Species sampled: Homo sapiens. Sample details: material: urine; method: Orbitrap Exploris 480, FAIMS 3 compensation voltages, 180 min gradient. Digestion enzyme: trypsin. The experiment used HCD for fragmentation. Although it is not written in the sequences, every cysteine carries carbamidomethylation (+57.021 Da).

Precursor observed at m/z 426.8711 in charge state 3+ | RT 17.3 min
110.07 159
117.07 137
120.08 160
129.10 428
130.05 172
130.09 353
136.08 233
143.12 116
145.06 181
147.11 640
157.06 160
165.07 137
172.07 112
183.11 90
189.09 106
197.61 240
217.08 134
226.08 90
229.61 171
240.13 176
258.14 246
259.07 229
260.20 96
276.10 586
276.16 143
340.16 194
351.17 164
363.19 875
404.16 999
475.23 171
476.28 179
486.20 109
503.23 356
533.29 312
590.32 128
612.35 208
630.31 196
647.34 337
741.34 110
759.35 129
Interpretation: M[Oxidation]QQVENGLSEK (firm, 99%)
Modified residues: oxidation on M1
Formula: C51H87N15O21S
Precursor mass error: -0.5 ppm
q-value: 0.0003
Protein match: Plasma serine protease inhibitor (SERPINA5, P05154)
Residues: 275-285
Protein's organism: Homo sapiens
Observed mass: 1277.591 Da
Matched peaks:
147.11: y1 +K
276.16: y2 +E
363.19: y3 +S
476.28: y4 +L
533.29: y5 +G
647.34: y6 +N
276.10: b2 +M[Oxidation]Q
404.16: b3 +Q
503.23: b4 +V
129.10: y1-H2O
130.09: y1-NH3
258.14: y2-H2O
630.31: y6-NH3
759.35: y7-NH3
259.07: b2-NH3
340.16: b3-CH4SO
486.20: b4-NH3
475.23: a4
172.07: int(NG)
189.09: int(SE-CO)
217.08: int(SE)